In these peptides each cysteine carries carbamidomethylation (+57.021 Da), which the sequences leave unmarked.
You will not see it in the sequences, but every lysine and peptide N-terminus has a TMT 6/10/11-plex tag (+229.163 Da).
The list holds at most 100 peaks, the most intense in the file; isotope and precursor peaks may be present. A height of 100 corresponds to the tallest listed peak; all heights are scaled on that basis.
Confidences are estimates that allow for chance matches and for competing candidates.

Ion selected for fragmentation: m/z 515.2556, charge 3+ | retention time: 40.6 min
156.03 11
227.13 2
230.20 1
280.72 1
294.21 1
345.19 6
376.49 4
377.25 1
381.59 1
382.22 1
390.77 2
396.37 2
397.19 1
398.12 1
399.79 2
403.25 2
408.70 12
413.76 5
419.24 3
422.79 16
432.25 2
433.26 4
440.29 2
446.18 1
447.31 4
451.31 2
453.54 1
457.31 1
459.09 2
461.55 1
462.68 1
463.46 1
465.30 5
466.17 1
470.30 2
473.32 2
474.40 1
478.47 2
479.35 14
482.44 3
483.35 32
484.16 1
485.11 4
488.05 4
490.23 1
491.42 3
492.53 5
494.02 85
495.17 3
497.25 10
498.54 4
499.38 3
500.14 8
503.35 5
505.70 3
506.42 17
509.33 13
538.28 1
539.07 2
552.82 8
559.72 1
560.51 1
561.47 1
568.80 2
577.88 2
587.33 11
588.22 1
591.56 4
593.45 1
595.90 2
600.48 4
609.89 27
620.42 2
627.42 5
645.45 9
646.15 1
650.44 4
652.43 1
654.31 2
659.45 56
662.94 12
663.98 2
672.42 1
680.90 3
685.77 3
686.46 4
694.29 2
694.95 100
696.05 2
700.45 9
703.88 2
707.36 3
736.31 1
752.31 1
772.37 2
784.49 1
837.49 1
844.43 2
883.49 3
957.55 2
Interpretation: DQM(ox)SHLFNVAH (high, 99%)
Modifications: oxidation on M3
Chemical formula: C64[13C]4H103N18[15N]O20S
Mass error: -0.1 ppm
Backbone bonds with an ion: 10 of 10
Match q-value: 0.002
Protein's organism: Homo sapiens
Measured neutral mass: 1542.745 Da
Cleavage: one end was not made by the enzyme
Order not fixed by the main ion series: none
Annotated peaks: y1+ = 156.03, y2+ = 227.13, b1+ = 345.19, y7++ = 419.24, b5++ = 422.79, b2+ = 473.32, b6++ = 479.35, precursor-H2O+++ = 509.33, b7++ = 552.82, y5+ = 587.33, y5+ M+1 = 588.22, y10++ = 600.48, b8++ = 609.89, b3+ = 620.42, b9++ = 659.45, b10++ = 694.95, y6+ = 700.45, b4+ = 707.36

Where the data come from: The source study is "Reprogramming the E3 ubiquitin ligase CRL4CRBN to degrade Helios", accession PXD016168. Sample species: Homo sapiens. Recorded for this sample: run type: fraction series; strain: Jurkat; material: cells; health: T-cell acute lymphoblastic leukemia cell line; time: 4 hours; tmt channels: vehicle (DMSO) x3, ALV1 1 µM, ALV2 1 µM; fraction: 13. The digestion used trypsin. Data were collected with CID fragmentation on Orbitrap Fusion Lumos. Fragment m/z values are accurate only to about 0.5.